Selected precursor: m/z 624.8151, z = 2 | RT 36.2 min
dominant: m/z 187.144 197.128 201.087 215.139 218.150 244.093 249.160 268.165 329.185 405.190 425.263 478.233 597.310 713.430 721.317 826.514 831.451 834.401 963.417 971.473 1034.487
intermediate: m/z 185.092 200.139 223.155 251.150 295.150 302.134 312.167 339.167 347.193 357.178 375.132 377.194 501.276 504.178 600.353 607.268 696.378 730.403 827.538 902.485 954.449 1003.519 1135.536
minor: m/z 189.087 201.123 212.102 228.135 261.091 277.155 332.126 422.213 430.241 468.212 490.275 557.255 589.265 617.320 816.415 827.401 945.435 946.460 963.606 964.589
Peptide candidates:
#1 LTAELNEMEAK: strong
Precursor error: +7.1 ppm; Share of listed intensity explained: 45%; Bond coverage: 8 of 10; Protein: Uncharacterized protein (LMXM_08_0110, E9AM89); Position in protein: 490-500; Measured neutral mass: 1247.616 Da; Residues whose order the peaks leave open: A3-E4, A10-K11
Fragment annotation: 187.14 a2; 197.13 b2-H2O; 200.14 y2-H2O; 201.12 y2-NH3; 215.14 b2; 218.15 y2; 268.17 b3-H2O; 302.13 int(TAE); 329.19 y3-H2O; 332.13 int(MEA); 339.17 int(ELN-H2O); 347.19 y3; 357.18 int(ELN); 375.13 int(NEM); 478.23 y4; 504.18 int(NEME); 589.27 y5-H2O; 607.27 y5; 721.32 y6; 834.40 y7; 945.44 y8-H2O; 1034.49 y9; 1135.54 y10

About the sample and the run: Sample: Leishmania mexicana MHOM/GT/2001/U1103. Experimental condition: strain: MHOM/GT/2001/U1103 Cas9 T7; material: flagellar skeletons (axonemes) of promastigotes; genotype: parental (Cas9 T7); extract: detergent- and salt-insoluble flagellar skeleton fraction. Digest: trypsin. Data were collected with HCD fragmentation on Q Exactive.